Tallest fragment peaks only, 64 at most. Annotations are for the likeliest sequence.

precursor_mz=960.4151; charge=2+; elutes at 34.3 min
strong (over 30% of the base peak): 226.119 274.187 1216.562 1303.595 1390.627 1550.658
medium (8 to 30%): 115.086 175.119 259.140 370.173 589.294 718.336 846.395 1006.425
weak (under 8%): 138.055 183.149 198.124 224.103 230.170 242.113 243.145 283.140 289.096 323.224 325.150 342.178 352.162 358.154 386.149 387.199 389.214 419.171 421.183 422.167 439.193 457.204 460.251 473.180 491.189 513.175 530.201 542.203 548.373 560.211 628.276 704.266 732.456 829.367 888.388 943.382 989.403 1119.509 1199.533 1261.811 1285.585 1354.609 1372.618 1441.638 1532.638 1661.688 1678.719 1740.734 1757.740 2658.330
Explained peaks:
| m/z | ion |
|---|---|
| 175.119 | y1+ |
| 274.187 | y2+ |
| 389.214 | y3+ |
| 460.251 | y4+ |
| 589.294 | y5+ |
| 718.336 | y6+ |
| 846.395 | y7+ |
| 1006.425 | y8+ |
| 1119.509 | y9+ |
| 1216.562 | y10+ |
| 1303.595 | y11+ |
| 1390.627 | y12+ |
| 1550.658 | y13+ |
| 1678.719 | y14+ |
| 888.388 | y15++ |
| 242.113 | b3+ |
| 370.173 | b4+ |
| 530.201 | b5+ |
| 704.266 | b7+ |
| 829.367 | y7-NH3+ |
| 989.403 | y8-NH3+ |
| 1199.533 | y10-NH3+ |
| 1285.585 | y11-H2O+ |
| 1372.618 | y12-H2O+ |
| 1532.638 | y13-H2O+ |
| 1661.688 | y14-NH3+ |
| 224.103 | b3-H2O+ |
| 352.162 | b4-H2O+ |
| 513.175 | b5-NH3+ |
| 342.178 | a4+ |
| 198.124 | int PQ-CO |
| 226.119 | int PQ |
| 283.140 | int GPQ |
| 289.096 | int QC(cam) |
| 386.149 | int PQC(cam) |
| 473.180 | int PQC(cam)S |
| 560.211 | int PQC(cam)SS |
| 628.276 | int PIC(cam)QE |
Call: SGPQC(cam)SSPIC(cam)QEEADVR (0.99)
Modifications: carbamidomethylation on C5 and carbamidomethylation on C10
Theoretical neutral mass: 1918.8149 Da
Error: +0.4 ppm
Matched intensity: 83%
Cleavages seen: 15 of 16
Residues the ladder does not order: S1-G2

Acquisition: Source organism: Rattus norvegicus. Sample conditions: material: hippocampus; time: young adult (8 weeks old at start); tmt mix: ethanol gavage and water gavage rats; fraction: 18. The digesting enzyme was trypsin. The experiment used Q Exactive HF as its mass spectrometer.